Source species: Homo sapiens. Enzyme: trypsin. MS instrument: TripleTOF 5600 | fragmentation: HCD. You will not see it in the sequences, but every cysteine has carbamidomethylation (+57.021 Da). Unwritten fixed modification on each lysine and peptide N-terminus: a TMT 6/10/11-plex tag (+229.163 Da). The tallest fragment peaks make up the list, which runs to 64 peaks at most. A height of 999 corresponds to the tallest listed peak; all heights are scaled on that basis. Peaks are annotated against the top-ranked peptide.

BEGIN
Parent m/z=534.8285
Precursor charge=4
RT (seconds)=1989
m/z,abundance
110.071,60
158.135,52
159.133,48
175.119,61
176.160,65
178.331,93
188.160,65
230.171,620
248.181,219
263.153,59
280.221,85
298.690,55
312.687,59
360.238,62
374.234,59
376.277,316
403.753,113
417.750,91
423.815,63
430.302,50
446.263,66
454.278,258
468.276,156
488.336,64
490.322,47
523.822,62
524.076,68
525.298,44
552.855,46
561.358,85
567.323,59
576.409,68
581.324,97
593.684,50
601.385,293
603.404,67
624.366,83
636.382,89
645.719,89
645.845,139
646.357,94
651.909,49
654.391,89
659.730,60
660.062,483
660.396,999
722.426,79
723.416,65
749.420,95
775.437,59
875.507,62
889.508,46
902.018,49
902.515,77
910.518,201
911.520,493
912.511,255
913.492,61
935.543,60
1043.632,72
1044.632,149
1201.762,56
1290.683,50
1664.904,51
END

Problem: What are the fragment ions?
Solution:
* 230.171 = intact tag
* 374.234 = b2++
* 376.277 = y1
* 417.750 = b3++
* 423.815 = y3++
* 468.276 = b4++
* 488.336 = y4++
* 552.855 = y5++
* 581.324 = b6++
* 601.385 = y6++
* 645.845 = b7++
* 651.909 = y7++
* 775.437 = y9++
* 935.543 = b4
* 1201.762 = y6
* 1290.683 = b7

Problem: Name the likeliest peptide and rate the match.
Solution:
- KCSTPEEIKK: 99%